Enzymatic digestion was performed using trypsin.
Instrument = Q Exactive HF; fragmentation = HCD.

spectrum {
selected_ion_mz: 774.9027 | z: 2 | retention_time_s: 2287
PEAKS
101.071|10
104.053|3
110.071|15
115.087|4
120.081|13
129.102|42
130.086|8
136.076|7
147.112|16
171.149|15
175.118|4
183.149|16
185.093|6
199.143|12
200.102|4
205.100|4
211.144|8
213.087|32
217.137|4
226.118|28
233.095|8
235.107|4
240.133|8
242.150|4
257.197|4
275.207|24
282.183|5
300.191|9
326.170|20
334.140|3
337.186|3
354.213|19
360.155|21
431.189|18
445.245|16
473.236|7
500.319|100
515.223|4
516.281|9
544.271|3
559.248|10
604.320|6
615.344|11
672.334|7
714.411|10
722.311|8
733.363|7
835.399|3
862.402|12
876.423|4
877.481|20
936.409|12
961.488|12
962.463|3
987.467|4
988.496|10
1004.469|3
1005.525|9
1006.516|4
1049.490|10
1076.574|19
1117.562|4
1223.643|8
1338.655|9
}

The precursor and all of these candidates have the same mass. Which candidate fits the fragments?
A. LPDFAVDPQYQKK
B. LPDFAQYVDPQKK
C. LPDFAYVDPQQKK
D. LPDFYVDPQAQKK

Candidate B. Count the b and y ions that match: 10 for A, 17 for B, 10 for C and 8 for D.

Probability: 99%
Fragment assignments: {"101.07": "immonium Q", "120.08": "immonium F", "129.10": "y1-H2O+", "130.09": "y1-NH3+", "136.08": "immonium Y", "147.11": "y1+", "183.15": "a2+", "185.09": "internal PD-CO", "200.10": "internal AQ", "211.14": "b2+", "213.09": "internal PD", "226.12": "internal PQ", "257.20": "y2-H2O+", "275.21": "y2+", "326.17": "b3+", "334.14": "internal DFA", "354.21": "internal PQK", "360.16": "internal PDF", "431.19": "internal PDFA", "445.25": "a4+", "473.24": "b4+", "500.32": "y4+", "516.28": "a5+", "544.27": "b5+", "559.25": "internal PDFAQ", "615.34": "y5+", "672.33": "b6+", "714.41": "y6+", "722.31": "internal PDFAQY", "835.40": "b7+", "877.48": "y7+", "988.50": "y8-NH3+", "1005.53": "y8+", "1049.49": "b9+", "1076.57": "y9+", "1223.64": "y10+", "1338.66": "y11+"}